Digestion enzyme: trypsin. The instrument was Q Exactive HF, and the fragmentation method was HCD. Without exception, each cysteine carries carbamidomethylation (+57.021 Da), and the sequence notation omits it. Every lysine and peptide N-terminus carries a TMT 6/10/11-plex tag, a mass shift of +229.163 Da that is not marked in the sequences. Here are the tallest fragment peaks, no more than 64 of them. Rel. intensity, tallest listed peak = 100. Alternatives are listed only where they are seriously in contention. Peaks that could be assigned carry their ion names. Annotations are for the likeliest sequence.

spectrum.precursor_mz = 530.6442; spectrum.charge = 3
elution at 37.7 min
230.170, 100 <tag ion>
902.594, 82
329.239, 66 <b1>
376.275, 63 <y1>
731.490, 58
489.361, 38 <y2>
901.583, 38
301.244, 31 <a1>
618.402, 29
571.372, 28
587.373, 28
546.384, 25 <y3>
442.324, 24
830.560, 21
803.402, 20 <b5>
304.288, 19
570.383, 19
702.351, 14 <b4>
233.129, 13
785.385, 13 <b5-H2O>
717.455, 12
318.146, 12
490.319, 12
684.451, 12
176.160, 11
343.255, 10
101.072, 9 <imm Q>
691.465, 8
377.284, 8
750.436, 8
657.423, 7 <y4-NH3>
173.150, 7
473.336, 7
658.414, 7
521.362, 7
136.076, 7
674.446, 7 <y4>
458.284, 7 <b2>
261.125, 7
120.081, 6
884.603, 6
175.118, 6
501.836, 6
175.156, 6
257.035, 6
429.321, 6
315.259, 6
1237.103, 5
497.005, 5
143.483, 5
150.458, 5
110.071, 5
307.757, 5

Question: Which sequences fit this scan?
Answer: VEEDTLQGLK (confident)

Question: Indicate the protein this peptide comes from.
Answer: Very long-chain specific acyl-CoA dehydrogenase, mitochondrial (Acadvl, P45953), residues 128 to 137.

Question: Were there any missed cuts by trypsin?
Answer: No, none.

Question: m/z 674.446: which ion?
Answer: m/z 674.446 corresponds to y4, i.e. the last 4 residues (QGLK), charge 1+.

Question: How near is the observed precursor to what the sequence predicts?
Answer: m/z calculated: 530.6432. Resulting error: +1.9 ppm.